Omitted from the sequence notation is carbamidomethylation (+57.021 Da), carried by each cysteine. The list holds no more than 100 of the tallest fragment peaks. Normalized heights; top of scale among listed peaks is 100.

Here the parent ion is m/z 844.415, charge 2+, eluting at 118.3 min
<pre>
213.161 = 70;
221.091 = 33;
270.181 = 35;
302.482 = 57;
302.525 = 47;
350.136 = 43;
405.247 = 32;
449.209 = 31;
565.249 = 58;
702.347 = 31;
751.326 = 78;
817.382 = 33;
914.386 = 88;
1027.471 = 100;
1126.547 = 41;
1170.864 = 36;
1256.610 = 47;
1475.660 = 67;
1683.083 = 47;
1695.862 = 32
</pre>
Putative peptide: VLGYEVLYWTDDSK
Probability: 99%
Not ruled out: none found
Modifications: none
Molecular formula: C79H114N16O25
Monoisotopic mass: 1686.8141 Da
Share of listed intensity explained: 61%
Bond coverage: 7 of 13
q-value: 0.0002
Observed mass: 1686.815 Da
What each peak is: 1027.471 y8, 914.386 y7, 751.326 y6, 213.161 b2, 1475.660 y12, 565.249 y5, 350.136 internal-GYE, 1126.547 y9, 270.181 b3, 221.091 internal-GY

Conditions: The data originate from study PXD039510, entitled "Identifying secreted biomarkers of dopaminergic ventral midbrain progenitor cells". Organism: Homo sapiens. Sample details: method: label-free LC-MS/MS, Q Exactive HF-X. Digestion protease: trypsin. The data were collected using HCD fragmentation.